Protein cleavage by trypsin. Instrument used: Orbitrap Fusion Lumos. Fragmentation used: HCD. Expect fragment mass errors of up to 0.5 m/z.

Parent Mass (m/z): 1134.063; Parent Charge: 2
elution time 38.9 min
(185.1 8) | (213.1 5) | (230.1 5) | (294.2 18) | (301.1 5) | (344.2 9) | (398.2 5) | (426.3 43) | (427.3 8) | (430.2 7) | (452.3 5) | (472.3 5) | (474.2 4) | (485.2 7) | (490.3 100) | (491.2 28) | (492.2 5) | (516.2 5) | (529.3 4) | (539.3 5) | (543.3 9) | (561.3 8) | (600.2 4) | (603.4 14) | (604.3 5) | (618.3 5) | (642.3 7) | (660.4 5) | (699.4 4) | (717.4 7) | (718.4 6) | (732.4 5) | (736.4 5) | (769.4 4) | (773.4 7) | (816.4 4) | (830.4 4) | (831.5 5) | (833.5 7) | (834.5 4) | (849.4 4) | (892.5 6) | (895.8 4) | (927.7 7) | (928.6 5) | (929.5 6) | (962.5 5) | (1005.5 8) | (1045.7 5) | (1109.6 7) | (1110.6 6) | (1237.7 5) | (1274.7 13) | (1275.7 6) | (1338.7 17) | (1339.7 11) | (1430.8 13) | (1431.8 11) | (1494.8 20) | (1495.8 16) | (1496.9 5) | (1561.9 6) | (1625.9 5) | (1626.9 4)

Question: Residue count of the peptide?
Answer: 21 residues.

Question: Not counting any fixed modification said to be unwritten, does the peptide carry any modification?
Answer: Yes. To report: oxidation on M20.

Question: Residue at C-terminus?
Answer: Lysine, written K.

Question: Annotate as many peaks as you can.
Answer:
a2: 185.1
b2: 213.1
y2: 294.2
y4-H2O: 472.3
y4: 490.3
y4 13C: 491.2
y5: 603.4
y5 13C: 604.3
b7: 642.3
y6: 732.4
b8: 773.4
y7-NH3: 816.4
b9: 830.4
y7: 833.5
y7 13C: 834.5
y16(2+): 927.7
b10: 929.5
y8: 962.5
y9: 1109.6
y10: 1237.7
y11: 1338.7
y11 13C: 1339.7
y13: 1494.8
y13 13C: 1495.8
y14: 1625.9
y14 13C: 1626.9

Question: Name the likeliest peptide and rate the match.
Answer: VISGGPMMGVTQFETEIPVM[Oxidation]K
Est. probability: 0.99

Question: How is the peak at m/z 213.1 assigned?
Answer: That peak, m/z 213.1, is b2: the first 2 residues (VI), charge 1+.

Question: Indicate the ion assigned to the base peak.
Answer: The peak at m/z 490.3 belongs to y4, i.e. the last 4 residues (PVMK), charge 1+.

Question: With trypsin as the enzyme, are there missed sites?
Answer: Zero missed sites.